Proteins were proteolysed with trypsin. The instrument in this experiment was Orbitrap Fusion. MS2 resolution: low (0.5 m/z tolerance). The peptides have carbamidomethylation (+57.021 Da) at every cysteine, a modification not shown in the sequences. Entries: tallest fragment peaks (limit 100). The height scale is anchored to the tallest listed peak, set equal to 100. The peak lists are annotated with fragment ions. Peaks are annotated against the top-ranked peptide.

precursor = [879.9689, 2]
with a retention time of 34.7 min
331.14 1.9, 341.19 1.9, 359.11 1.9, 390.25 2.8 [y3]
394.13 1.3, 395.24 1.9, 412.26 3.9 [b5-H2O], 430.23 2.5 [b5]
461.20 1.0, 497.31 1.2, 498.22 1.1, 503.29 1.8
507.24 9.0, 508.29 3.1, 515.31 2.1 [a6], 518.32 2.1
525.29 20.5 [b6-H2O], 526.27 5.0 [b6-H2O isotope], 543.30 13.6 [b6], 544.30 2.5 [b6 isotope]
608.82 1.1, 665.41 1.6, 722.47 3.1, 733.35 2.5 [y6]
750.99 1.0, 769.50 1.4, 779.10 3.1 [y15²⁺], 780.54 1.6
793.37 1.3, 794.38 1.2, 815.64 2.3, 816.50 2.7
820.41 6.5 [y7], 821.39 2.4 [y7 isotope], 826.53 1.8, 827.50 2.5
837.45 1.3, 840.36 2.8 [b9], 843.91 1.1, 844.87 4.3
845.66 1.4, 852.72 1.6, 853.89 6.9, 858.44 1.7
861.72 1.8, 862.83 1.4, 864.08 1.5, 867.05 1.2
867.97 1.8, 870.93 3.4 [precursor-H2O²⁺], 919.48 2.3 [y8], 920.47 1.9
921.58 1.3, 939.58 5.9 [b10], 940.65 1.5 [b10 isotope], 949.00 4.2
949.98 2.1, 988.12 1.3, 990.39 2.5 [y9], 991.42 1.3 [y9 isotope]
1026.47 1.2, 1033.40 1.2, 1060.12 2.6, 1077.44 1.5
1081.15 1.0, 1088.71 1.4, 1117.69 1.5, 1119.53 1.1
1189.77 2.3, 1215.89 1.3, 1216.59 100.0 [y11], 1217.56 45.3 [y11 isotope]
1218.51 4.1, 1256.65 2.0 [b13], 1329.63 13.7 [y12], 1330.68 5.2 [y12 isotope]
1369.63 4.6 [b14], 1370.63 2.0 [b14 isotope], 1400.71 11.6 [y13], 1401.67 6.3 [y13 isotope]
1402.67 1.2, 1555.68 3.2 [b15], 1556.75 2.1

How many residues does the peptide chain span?
Its length is 17 residues.

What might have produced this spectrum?
TTGVALPEAVSTEIWGK (very high)

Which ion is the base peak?
At m/z 1216.59 the ion is y11, which denotes the last 11 residues (PEAVSTEIWGK), charge 1+.

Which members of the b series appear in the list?
b5, b6, b9, b10, b13, b14 and b15.

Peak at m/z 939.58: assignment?
m/z 939.58 is identified as b10, representing the first 10 residues (TTGVALPEAV), charge 1+.

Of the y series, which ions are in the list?
y3, y6, y7, y8, y9, y11, y12, y13 and y15.